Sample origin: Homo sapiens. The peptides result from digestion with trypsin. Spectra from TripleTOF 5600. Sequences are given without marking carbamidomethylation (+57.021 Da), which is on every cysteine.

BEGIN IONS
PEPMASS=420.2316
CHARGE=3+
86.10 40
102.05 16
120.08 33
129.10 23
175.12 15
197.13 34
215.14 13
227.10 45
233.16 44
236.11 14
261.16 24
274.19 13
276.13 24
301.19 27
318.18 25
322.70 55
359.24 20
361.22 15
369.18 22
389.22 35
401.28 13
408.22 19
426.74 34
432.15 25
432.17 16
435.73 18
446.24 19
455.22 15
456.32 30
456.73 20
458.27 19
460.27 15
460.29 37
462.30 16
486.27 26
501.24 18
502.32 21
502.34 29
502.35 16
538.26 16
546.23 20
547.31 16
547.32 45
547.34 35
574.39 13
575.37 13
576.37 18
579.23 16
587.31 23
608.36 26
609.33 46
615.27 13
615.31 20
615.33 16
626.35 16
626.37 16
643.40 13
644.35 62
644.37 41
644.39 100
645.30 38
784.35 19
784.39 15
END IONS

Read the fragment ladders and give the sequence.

The 3+ precursor ion, m/z 420.2316, has neutral mass 1257.673 Da.

The y series is read from the C-terminus and starts from water plus a proton (19.018):
y1 175.12: +156.10 = R
y3 359.24: +184.12 = a gap consistent with A + L/I
y4 460.29: +101.05 = T
y5 547.32: +87.03 = S
y6 644.37: +97.05 = P
Subtract the last y ion from the whole peptide (MH+): 614.31 = a gap of unknown composition

b-ion ladder, read starting at the N-terminus, from a single proton (1.007):
b2 261.16: +260.15 = a gap consistent with F + L/I
b3 318.18: +57.02 = G
b4 389.22: +71.04 = A
b5 486.27: +97.05 = P
b6 615.31: +129.04 = E

The steps fix <260.15>GAPEPST<184.12>R, where a mass stands for residues that they leave open.

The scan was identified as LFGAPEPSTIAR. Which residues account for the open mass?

LF weighs 260.152, for the gap of 260.15.
IA weighs 184.121, for the gap of 184.12.
Total: 1257.672 Da calculated, 1257.673 Da from the precursor.

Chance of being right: 99%
Fragment matches:
- immonium L/I, 86.10
- immonium E, 102.05
- immonium F, 120.08
- y1, 175.12
- a2, 233.16
- b2, 261.16
- int. FGA, 276.13
- b3, 318.18
- y6^2, 322.70
- y3, 359.24
- b4, 389.22
- y8-H2O^2, 426.74
- y8^2, 435.73
- y4, 460.29
- b5, 486.27
- y5, 547.32
- b6, 615.31
- y6-H2O, 626.37
- y6, 644.37